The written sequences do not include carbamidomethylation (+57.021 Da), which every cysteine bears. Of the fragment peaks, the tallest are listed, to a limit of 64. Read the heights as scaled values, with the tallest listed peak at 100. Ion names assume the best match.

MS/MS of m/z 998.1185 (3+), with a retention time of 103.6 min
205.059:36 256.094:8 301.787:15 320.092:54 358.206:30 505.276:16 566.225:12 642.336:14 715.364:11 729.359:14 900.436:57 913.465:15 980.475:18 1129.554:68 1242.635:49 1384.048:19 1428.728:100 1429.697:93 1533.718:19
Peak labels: 358.206 = y3 +PNK, 505.276 = y4 +F, 642.336 = y5 +H, 729.359 = y6 +S, 1129.554 = y10, 1242.635 = y11 +I, 1428.728 = y12 +W, 320.092 = b3 +M(ox)GD, 256.094 = b3-64, 566.225 = b5-64
First choice: M(ox)GDYFASDAGTFDAVWISEALSHFPNK
ID confidence: good
PTMs: oxidation on M1 | Calculated mass: 2991.3385 Da | Intensity explained: 57% | Backbone bonds with an ion: 8 of 26 | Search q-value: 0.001 | Source protein: Methyltransferase type 11 domain-containing protein (SMACR_04457, A0A8S9A1M8) | Protein positions: 178-204 | Species: Sordaria macrospora | Order not shown by the fragments: M1-D3, Y4-V15, S18-L21, P25-K27

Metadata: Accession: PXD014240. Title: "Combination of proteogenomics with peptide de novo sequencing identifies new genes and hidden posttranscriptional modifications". Taxon: Sordaria macrospora. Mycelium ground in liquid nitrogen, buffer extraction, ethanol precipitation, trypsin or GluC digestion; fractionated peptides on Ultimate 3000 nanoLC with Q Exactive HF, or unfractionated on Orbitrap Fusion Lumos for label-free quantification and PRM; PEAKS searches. Experimental condition: strain: R19027 (wild type); genotype: wild type; genome: PRJNA391581; material: mycelium; time: 7 days; medium: BMM liquid medium; method: trypsin digestion, pH 8. Proteolytic enzyme: trypsin.